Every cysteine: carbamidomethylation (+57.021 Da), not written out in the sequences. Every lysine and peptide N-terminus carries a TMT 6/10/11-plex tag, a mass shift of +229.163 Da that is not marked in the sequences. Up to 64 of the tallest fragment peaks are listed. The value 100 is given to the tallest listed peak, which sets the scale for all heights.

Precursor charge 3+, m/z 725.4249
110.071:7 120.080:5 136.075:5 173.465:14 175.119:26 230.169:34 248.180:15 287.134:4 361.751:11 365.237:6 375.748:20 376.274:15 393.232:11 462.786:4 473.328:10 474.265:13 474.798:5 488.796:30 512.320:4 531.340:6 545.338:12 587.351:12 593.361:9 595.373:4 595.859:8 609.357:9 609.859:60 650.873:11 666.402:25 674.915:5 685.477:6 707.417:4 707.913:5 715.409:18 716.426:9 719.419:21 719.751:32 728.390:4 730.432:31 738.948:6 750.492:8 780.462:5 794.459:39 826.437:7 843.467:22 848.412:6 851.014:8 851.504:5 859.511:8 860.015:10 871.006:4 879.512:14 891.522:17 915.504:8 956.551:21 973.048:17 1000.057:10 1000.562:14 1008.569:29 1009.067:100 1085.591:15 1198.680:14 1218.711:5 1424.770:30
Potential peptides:
- YKPEIEIQQIGLER, probability 99%
Mods: only the fixed ones | Formula: C93[13C]8H166N22[15N]2O28 | Theoretical neutral mass: 2173.2512 Da | Error: +0.7 ppm | Intensity explained: 58% | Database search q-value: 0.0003 | Protein's organism: Chaetomium thermophilum | Precursor neutral mass: 2173.253 Da | Order taken from the database: P3-E4, L12-E13
What each peak is:
- Imm-Y, 136.075
- y1, 175.119
- tag ion, 230.169
- y2-NH3, 287.134
- a1, 365.237
- b2^2, 375.748
- b1, 393.232
- y4, 474.265
- b4^2, 488.796
- b5^2, 545.338
- y5, 587.351
- b6^2, 609.859
- b7^2, 666.402
- y6, 715.409
- precursor-H2O^3, 719.419
- precursor-NH3^3, 719.751
- b8^2, 730.432
- b2, 750.492
- b9^2, 794.459
- y7-NH3, 826.437
- y7, 843.467
- b11-NH3^2, 871.006
- b11^2, 879.512
- y13^2, 891.522
- y8, 956.551
- y9, 1085.591
- y10, 1198.680
- b6, 1218.711
- y12, 1424.770

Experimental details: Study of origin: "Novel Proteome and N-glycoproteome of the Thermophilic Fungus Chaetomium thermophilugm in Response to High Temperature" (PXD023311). Sample source (organism): Thermochaetoides thermophila. Mycelium ground in liquid nitrogen, phenol extraction, trypsin digestion, TMT-10plex labelling, high-pH reversed-phase fractionation; HILIC glycopeptide enrichment with PNGase F deglycosylation; nanoLC-MS/MS data-dependent acquisition on Orbitrap. Sample conditions: strain: CGMCC 3.17990; material: mycelium; medium: CCM medium; time: 3 days growth; temperature: 30, 50 and 55 °C mixed in one TMT set; fraction: 4. Proteins were subjected to digestion with trypsin. The instrument was Q Exactive Plus, and the fragmentation method was HCD.